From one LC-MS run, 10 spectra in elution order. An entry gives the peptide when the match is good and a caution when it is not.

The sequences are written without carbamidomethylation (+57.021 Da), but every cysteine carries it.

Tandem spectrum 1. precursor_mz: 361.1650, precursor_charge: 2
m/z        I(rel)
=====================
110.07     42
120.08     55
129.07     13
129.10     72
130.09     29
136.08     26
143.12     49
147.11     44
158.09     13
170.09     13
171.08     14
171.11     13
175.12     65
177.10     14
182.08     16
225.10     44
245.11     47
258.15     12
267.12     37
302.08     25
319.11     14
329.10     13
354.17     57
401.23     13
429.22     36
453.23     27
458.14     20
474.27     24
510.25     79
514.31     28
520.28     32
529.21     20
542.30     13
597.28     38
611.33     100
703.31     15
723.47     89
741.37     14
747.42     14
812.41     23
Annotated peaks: none made
Candidate peptides: no confident match
Observed mass: 720.315 Da

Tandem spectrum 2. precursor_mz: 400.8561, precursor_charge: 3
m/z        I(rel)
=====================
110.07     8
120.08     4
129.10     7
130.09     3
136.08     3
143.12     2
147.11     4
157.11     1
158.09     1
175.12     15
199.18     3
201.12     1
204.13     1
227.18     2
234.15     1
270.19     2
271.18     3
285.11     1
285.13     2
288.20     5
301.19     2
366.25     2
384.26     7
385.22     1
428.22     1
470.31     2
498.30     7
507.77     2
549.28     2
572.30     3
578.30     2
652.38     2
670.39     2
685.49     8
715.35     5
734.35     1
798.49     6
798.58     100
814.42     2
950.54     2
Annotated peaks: none made
Candidate peptides: none found
Observed mass: 1199.546 Da

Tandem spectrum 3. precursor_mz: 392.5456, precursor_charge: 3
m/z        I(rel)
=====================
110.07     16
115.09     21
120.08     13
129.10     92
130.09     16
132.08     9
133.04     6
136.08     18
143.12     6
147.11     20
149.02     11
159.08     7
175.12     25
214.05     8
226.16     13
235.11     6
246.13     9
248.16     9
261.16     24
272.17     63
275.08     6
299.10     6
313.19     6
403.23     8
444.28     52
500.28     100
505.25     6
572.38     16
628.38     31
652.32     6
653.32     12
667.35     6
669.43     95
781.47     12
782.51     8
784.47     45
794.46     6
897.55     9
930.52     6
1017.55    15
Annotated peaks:
129.10: y1-H2O+
130.09: y1-NH3+
133.04: immonium C(cam)
147.11: y1+
159.08: b2+
500.28: y9-H2O++
930.52: y8+
1017.55: y9+
Candidate peptides: {"SASSGRPLCLK": "favoured"}
Observed mass: 1174.615 Da

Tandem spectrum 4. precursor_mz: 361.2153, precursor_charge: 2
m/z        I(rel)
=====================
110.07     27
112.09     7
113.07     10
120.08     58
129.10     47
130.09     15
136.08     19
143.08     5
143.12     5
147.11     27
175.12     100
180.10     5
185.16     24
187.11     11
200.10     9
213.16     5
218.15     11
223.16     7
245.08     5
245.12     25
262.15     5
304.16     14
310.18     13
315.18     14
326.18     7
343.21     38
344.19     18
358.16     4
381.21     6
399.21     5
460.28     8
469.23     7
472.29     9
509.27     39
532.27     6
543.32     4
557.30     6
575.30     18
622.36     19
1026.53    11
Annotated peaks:
129.10: y1-H2O+
130.09: y1-NH3+
136.08: immonium Y
147.11: y1+
185.16: a2+
200.10: internal GAA
213.16: b2+
310.18: y2+
381.21: y3+
509.27: y5+
622.36: y6+
Candidate peptides: {"VLGAAYK": "probable"}
Intensity explained: 33%; Observed mass: 720.416 Da

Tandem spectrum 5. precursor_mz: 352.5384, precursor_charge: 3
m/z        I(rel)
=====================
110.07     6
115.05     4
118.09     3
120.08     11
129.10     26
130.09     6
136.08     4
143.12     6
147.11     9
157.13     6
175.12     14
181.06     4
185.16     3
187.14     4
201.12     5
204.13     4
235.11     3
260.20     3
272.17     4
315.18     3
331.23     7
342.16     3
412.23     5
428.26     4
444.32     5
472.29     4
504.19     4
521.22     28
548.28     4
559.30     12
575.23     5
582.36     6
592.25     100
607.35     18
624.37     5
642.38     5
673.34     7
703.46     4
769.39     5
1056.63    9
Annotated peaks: none made
Candidate peptides: no peptide assigned
Observed mass: 1054.593 Da

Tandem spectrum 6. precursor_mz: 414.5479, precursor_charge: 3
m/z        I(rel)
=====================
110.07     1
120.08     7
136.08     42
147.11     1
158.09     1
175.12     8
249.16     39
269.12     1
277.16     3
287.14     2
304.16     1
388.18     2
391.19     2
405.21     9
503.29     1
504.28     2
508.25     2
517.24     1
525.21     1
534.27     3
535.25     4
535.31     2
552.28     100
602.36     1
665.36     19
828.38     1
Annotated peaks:
110.07: immonium H
120.08: immonium F
158.09: y1-NH3+
175.12: y1+
287.14: y2-NH3+
304.16: y2+
391.19: y3+
504.28: y4+
525.21: b4-NH3+
534.27: b9++
Candidate peptides: {"QEHFPVISER": "probable"}
Intensity explained: 11%; Observed mass: 1240.622 Da

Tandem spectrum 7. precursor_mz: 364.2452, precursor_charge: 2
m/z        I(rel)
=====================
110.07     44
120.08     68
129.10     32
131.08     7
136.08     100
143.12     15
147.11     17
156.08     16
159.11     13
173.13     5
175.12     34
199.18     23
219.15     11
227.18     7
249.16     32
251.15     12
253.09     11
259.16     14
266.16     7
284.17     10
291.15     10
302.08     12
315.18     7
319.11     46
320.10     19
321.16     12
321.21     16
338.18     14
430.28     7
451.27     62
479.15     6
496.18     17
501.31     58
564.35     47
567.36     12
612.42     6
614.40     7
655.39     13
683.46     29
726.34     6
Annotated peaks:
175.12: y1+
199.18: a2+
227.18: b2+
430.28: y4+
501.31: y5+
614.40: y6+
Candidate peptides: {"LIAVVGR": "favoured"}
Observed mass: 726.476 Da

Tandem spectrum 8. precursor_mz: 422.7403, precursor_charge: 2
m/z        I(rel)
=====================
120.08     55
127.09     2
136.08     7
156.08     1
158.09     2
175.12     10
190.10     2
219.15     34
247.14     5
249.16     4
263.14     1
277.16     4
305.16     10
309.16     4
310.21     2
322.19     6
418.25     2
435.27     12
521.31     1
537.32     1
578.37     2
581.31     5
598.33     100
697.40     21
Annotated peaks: none made
Candidate peptides: unidentified
Observed mass: 843.466 Da

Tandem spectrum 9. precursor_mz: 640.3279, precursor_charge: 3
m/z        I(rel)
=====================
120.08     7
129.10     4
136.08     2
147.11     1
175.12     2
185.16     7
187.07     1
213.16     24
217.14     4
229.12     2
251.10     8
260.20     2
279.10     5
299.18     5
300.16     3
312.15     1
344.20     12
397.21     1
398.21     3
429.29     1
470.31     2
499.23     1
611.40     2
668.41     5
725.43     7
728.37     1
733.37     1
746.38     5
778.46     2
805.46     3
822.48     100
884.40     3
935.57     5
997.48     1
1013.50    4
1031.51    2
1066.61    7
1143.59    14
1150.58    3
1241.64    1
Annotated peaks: none made
Candidate peptides: unknown
Observed mass: 1917.962 Da

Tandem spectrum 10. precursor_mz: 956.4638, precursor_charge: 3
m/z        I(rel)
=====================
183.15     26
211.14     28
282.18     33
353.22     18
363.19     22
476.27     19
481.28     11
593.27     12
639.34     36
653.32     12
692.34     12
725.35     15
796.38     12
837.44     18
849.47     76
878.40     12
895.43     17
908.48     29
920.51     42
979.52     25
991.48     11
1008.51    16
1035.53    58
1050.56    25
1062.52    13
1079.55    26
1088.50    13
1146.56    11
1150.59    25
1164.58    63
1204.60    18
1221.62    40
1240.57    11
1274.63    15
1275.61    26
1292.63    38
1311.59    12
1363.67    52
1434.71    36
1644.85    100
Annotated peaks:
1088.50: b9+
1240.57: y10+
1311.59: y11+
Candidate peptides: {"RMDLISQDEVGQLAAEFNTMTDNLR": "uncertain"}
Observed mass: 2866.370 Da

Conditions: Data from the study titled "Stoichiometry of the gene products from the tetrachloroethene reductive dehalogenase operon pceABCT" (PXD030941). Cell-free extracts and soluble and membrane fractions from cultures grown on H2 with tetrachloroethene were analysed by discovery shotgun proteomics. These runs guided peptide selection for a targeted, heavy-peptide quantification. Cleaved with trypsin. Tandem mass spectra were obtained on Orbitrap Exploris 480.